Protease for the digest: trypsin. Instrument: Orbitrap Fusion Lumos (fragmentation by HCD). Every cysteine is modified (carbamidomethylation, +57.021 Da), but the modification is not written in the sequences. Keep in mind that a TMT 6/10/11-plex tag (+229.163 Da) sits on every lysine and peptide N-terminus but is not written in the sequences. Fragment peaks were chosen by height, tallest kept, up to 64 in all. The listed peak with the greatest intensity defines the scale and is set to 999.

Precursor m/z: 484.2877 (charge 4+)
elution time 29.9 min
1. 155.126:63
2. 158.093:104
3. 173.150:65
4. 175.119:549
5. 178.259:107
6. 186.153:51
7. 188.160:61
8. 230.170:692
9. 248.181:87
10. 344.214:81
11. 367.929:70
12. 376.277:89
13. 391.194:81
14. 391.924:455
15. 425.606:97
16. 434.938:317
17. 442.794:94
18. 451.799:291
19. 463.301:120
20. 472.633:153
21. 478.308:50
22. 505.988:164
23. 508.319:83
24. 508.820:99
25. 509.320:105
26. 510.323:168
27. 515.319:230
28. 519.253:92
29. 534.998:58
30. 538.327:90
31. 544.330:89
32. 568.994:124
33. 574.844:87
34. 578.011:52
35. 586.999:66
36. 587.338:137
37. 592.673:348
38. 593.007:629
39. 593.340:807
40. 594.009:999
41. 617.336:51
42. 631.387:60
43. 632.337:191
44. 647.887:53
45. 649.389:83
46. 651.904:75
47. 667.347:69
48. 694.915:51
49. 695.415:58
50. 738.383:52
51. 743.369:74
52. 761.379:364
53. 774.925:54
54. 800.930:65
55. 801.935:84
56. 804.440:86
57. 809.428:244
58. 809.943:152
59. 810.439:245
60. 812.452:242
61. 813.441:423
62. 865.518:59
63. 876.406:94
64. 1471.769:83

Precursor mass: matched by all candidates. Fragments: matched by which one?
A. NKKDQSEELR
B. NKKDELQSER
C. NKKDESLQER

B: NKKDELQSER. Ion matches (b and y): 8 for A, 15 for B and 12 for C.

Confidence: very high, 99%
Ions assigned:
158.093  y1-NH3
175.119  y1
230.170  cleaved tag
344.214  b1
391.194  y3
391.924  b4+++
434.938  b5+++
472.633  b6+++
515.319  b7+++
519.253  y4
544.330  b8+++
587.338  b9+++
617.336  y8++
632.337  y5
651.904  b5++
743.369  y6-H2O
761.379  y6
876.406  y7